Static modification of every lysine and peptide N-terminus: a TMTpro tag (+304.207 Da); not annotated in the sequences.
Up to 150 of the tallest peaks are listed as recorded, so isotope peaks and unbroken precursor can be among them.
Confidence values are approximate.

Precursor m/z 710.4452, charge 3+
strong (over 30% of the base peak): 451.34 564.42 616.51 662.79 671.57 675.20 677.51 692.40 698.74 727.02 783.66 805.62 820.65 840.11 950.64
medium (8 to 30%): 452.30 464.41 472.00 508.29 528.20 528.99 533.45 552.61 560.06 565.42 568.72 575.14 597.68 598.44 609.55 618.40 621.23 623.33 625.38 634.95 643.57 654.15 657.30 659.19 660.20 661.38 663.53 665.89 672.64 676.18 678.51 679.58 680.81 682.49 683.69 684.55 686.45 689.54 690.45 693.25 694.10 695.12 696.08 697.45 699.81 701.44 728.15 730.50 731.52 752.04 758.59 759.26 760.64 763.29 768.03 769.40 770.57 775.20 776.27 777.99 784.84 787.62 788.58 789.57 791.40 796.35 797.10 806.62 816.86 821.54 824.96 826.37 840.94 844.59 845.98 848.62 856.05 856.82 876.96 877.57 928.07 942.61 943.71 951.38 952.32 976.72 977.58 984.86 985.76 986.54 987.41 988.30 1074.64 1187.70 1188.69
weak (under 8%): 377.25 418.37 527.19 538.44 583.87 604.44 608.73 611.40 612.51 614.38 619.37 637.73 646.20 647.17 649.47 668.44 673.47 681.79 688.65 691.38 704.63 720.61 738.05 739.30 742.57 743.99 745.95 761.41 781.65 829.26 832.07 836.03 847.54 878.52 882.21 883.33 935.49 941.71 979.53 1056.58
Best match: IAELLTELHQLIK
ID confidence: very high
Could also be: none in contention
Calculated monoisotopic mass: 2128.3117 Da; Precursor mass error: +1.0 ppm; Intensity explained: 32%; Cleavages seen: 10 of 12; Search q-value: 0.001; Protein: SAGA-associated factor 29 (SGF29, Q96ES7); Protein positions: 10-22; Observed mass: 2128.314 Da; Order taken from the database: A2-E3, T6-E7
What each peak is: y1 451.34, y2 564.42, y3 677.51, y4 805.62, y5 942.61, y8^2 643.57, b1 418.37, b3 618.40, b4 731.52, b5 844.59, b7 1074.64, b8 1187.70, b9^2 662.79, b10^2 727.02, b11^2 783.66, b12^2 840.11, y4-NH3 788.58, y1 M+1 452.30, y2 M+1 565.42, y3 M+1 678.51, y4-NH3 M+1 789.57, y4 M+1 806.62, y5 M+1 943.71, b8 M+1 1188.69

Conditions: Sample organism: Homo sapiens. Recorded for this sample: strain: HEK293T; material: cultured cells; extract: AHA-labelled newly synthesized proteins, streptavidin enrichment. Enzyme used for proteolysis: trypsin. Mass spectrometer: Orbitrap Fusion Lumos. Fragmentation method: CID. Fragment tolerance: 0.5 m/z.